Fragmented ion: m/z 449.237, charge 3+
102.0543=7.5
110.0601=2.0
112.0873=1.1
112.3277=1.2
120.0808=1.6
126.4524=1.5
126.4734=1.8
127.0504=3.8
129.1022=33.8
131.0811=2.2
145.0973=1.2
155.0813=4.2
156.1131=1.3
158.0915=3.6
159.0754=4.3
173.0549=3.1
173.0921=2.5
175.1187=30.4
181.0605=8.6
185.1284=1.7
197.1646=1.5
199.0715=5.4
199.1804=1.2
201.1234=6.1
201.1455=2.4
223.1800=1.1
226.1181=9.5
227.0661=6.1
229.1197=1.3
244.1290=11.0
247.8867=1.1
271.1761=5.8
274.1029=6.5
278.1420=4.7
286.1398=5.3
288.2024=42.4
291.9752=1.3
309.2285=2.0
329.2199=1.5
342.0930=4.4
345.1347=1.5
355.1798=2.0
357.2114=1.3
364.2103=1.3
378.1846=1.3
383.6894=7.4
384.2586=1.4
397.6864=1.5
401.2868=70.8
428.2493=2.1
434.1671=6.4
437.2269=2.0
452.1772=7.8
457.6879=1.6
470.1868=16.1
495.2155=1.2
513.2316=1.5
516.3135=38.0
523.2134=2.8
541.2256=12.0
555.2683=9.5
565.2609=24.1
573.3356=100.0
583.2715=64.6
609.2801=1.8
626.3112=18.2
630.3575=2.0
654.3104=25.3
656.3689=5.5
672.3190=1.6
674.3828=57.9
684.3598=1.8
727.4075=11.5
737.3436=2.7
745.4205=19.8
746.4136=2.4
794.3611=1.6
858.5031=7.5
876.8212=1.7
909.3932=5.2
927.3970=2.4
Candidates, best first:
1) EDDKIATGDLLR	0.99
Modified residues: none; Formula: C56H96N16O22; Bonds covered: 8 of 11; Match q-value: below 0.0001; Source protein: GYF domain-containing protein (SMACR_04188, A0A8S8ZHM6); Residues: 303-314; Organism: Sordaria macrospora; Neutral mass: 1344.689 Da; Stretches of unproven order: E1-K4
Fragment annotation:
- a1+, 102.0543
- R-NH3 immonium, 112.0873
- int TG-CO, 131.0811
- int AT-CO, 145.0973
- int AT-H2O, 155.0813
- y1-NH3+, 158.0915
- int TG, 159.0754
- int GD, 173.0549
- int AT, 173.0921
- y1+, 175.1187
- int IA, 185.1284
- int DL-CO, 201.1234
- y3++, 201.1455
- b2-H2O+, 227.0661
- int DL, 229.1197
- int DK, 244.1290
- y2-NH3+, 271.1761
- int TGD, 274.1029
- int GDL, 286.1398
- y2+, 288.2024
- b3-H2O+, 342.0930
- int DKI, 357.2114
- y7-H2O++, 364.2103
- b7-H2O++, 378.1846
- y3-NH3+, 384.2586
- y3+, 401.2868
- int DKIA, 428.2493
- b4-H2O+, 470.1868
- y4+, 516.3135
- y5+, 573.3356
- b5-H2O+, 583.2715
- b6-H2O+, 654.3104
- y6-H2O+, 656.3689
- b6+, 672.3190
- y6+, 674.3828
- y7-H2O+, 727.4075
- y7+, 745.4205
- y8+, 858.5031
- b9-H2O+, 927.3970

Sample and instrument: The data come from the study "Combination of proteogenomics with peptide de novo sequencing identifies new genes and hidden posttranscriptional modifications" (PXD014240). Sample from Sordaria macrospora. The sample: strain: R19027 (wild type); genotype: wild type; genome: PRJNA391581; material: mycelium; time: 7 days; medium: BMM liquid medium; method: trypsin digestion, pH 8. Protein cleavage by trypsin.